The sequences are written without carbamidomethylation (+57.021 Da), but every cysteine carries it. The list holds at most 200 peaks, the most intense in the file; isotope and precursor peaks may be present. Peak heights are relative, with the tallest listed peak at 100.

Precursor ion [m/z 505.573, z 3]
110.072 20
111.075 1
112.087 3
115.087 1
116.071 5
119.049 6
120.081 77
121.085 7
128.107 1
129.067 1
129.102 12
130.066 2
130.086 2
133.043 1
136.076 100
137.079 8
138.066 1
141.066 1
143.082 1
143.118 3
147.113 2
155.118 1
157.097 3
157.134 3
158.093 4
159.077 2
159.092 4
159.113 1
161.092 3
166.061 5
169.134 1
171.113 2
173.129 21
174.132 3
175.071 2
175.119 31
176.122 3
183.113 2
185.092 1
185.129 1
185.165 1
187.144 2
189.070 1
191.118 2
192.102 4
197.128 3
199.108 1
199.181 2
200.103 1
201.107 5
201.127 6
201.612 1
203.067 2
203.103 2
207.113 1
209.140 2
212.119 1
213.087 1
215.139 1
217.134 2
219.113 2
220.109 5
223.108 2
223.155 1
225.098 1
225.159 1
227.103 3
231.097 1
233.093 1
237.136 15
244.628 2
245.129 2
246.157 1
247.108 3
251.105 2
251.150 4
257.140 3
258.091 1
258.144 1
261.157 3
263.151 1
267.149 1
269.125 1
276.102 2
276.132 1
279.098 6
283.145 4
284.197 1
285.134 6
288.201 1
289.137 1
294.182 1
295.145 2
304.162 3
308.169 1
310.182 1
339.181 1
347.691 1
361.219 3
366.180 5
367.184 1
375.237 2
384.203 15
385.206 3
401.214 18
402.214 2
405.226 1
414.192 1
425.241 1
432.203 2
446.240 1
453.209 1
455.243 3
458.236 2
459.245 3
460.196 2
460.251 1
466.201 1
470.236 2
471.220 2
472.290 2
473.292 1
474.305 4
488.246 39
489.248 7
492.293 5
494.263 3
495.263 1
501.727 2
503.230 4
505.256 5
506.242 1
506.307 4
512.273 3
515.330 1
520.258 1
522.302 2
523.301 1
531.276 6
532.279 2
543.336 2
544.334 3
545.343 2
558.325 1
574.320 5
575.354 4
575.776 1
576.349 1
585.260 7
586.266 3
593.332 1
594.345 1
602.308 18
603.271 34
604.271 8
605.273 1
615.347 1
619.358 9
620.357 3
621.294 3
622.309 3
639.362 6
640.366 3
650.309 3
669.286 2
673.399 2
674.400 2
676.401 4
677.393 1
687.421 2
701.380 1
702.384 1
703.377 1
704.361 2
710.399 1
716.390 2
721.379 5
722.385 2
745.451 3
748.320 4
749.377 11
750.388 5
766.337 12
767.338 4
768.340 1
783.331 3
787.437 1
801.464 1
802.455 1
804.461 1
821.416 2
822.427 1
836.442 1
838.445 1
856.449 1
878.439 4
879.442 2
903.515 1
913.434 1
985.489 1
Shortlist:
1. VHFFAFYDSPER - 99%
PTMs: none
Chemical formula: C73H95N17O19
Theoretical neutral mass: 1513.6990 Da
Bonds covered: 10 of 11
Protein's organism: Myxococcus xanthus
Labelled peaks:
* 175.119 = y1 +R
* 304.162 = y2 +E
* 401.214 = y3 +P
* 488.246 = y4 +S
* 244.628 = y4 2+
* 603.271 = y5 +D
* 766.337 = y6 +Y
* 237.136 = b2 +VH
* 384.203 = b3 +F
* 531.276 = b4 +F
* 602.308 = b5 +A
* 749.377 = b6 +F
* 158.093 = y1-NH3
* 470.236 = y4-H2O
* 471.220 = y4-NH3
* 585.260 = y5-H2O
* 748.320 = y6-H2O
* 209.140 = a2
* 721.379 = a6
* 157.097 = int(SP-CO)
* 175.071 = int(DS-CO)
* 185.092 = int(SP)
* 191.118 = int(FA-CO)
* 199.108 = int(PE-CO)
* 203.067 = int(DS)
* 219.113 = int(FA)
* 227.103 = int(PE)
* 257.140 = int(HF-CO)
* 267.149 = int(FF-CO)
* 279.098 = int(YD)
* 285.134 = int(HF)
* 295.145 = int(FF)
* 366.180 = int(FFA)
* 432.203 = int(HFF)
* 110.072 = Imm-H
* 112.087 = Imm-R-NH3
* 120.081 = Imm-F
* 136.076 = Imm-Y
* 111.075 = Imm-H 13C
* 121.085 = Imm-F 13C
* 137.079 = Imm-Y 13C
* 176.122 = y1 13C
* 258.144 = int(HF-CO) 13C
* 367.184 = int(FFA) 13C
* 385.206 = b3 13C
* 402.214 = y3 13C
* 489.248 = y4 13C
* 532.279 = b4 13C
* 586.266 = y5-H2O 13C
* 604.271 = y5 13C
* 605.273 = y5 13C2
* 722.385 = a6 13C
* 750.388 = b6 13C
* 767.338 = y6 13C
* 768.340 = y6 13C2
Probably co-isolated: KLAFGLGLTGPTVNK [z=3] - y1 147.113, y2 261.157, y5 558.325, y6 615.347, b7 687.421, y7 716.390

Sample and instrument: The sample analysed here came from Myxococcus xanthus DK 1622. Proteins were digested with trypsin. Instrument used: Q Exactive.